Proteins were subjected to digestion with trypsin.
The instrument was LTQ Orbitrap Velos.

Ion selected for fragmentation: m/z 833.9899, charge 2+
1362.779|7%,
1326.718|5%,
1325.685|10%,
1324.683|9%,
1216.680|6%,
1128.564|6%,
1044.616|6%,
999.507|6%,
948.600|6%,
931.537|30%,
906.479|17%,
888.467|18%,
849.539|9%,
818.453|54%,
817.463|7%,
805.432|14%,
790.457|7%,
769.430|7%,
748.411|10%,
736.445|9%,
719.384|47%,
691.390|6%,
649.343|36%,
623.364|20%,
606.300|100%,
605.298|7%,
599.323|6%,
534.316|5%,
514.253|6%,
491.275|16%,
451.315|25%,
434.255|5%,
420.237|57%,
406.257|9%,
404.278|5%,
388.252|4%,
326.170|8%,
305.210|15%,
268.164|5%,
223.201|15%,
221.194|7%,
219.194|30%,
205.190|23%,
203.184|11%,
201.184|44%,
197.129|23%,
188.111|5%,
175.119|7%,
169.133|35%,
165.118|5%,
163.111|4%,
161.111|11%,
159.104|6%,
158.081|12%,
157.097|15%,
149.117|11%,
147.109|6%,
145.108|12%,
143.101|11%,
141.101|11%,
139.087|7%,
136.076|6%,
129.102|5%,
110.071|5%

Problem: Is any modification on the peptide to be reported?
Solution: Yes: an iTRAQ 8-plex tag on the N-terminus and an iTRAQ 8-plex tag on K10.

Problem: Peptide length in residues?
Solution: Its length is 10 residues.

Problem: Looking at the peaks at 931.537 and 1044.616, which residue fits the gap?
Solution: The residue mass of leucine or isoleucine (L/I) is 113.084, which matches the gap of 113.079.

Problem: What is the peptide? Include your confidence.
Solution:
1. (itraq8)-DADIVLIGDK(itraq8) (prob. 0.99)

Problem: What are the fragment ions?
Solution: 606.300 = b3 | 420.237 = b1 | 818.453 = b5 | 719.384 = b4 | 931.537 = b6 | 451.315 = y1 | 623.364 = y3 | 491.275 = b2 | 305.210 = whole tag | 849.539 = y5 | 736.445 = y4 | 790.457 = a5 | 1044.616 = b7 | 691.390 = a4 | 948.600 = y6 | 1216.680 = b9

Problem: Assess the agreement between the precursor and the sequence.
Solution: We calculate m/z 833.9954, so the error is -6.6 ppm.

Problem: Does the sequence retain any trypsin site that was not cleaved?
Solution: No.

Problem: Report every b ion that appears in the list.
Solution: b1, b2, b3, b4, b5, b6, b7 and b9.